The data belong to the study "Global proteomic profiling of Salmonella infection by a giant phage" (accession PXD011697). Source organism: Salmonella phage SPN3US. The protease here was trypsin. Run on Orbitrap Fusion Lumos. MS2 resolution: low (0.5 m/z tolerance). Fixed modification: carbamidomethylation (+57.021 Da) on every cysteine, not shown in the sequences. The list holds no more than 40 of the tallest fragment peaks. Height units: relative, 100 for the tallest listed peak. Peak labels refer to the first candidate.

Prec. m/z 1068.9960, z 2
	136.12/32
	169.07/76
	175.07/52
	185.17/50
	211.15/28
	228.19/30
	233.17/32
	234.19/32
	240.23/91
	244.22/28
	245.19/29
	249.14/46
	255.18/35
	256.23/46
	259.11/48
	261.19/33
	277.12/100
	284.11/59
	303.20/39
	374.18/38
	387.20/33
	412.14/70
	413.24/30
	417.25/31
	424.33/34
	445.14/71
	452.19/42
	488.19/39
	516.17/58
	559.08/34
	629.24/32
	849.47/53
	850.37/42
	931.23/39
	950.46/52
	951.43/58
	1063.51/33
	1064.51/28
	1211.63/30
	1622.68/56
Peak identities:
y1 +R: 175.07
y4 +YQY: 629.24
y6 +GY: 849.47
y7 +T: 950.46
y8 +I: 1063.51
y15^2: 931.23
b2 +M[Oxidation]E: 277.12
b3 +P: 374.18
b4 +A: 445.14
b5 +A: 516.17
b2-18: 259.11
a2: 249.14
imm(Y): 136.12
y8 13C: 1064.51
Candidate peptides: {"M[Oxidation]EPAAPWQFITGYYQYR": "99%"}
Mods: oxidation on M1 | Order not shown by the fragments: M1-E2, P6-F9, G12-Y13, Y14-Y16